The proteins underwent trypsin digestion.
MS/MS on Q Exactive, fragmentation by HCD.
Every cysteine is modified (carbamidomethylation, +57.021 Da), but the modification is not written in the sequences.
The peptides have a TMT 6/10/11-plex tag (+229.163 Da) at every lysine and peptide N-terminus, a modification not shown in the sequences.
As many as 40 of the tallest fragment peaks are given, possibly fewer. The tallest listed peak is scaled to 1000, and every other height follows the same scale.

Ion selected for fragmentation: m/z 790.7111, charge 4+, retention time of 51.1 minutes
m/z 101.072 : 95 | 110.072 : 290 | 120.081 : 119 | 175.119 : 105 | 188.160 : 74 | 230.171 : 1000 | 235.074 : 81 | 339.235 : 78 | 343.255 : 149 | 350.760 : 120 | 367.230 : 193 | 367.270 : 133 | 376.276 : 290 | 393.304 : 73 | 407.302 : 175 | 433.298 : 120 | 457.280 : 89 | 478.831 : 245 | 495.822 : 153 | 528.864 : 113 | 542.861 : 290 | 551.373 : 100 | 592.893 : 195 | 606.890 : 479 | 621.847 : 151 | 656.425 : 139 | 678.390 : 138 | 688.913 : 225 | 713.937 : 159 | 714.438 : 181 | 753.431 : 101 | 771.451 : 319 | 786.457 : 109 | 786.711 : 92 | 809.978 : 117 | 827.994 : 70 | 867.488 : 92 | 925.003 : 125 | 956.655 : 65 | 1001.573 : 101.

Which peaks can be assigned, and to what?
376.276 [y1]; 367.270 [y2^2]; 495.822 [y4^2]; 688.913 [y8^2]; 753.431 [y9^2]; 809.978 [y10^2]; 867.488 [y11^2]; 925.003 [y12^2]; 343.255 [b1]; 350.760 [b2^2]; 407.302 [b3^2]; 956.655 [b4]; 478.831 [b4^2]; 542.861 [b5^2]; 606.890 [b6^2]; 656.425 [b7^2]; 713.937 [b8^2]; 771.451 [b9^2]; 827.994 [b10^2]; 786.457 [parent-17^4]; 101.072 [immonium Q]; 230.171 [cleaved tag]; 714.438 [b8^2 isotope]; 786.711 [parent-17^4 isotope]

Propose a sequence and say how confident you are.
IKLE[+14.0157]QQVDDLEGSLEQEKK (prob. 0.90)

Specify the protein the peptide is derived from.
Myosin-2 (Myh2, G3UW82), residues 1032 to 1050; the same sequence is also encoded elsewhere (other genes: 1).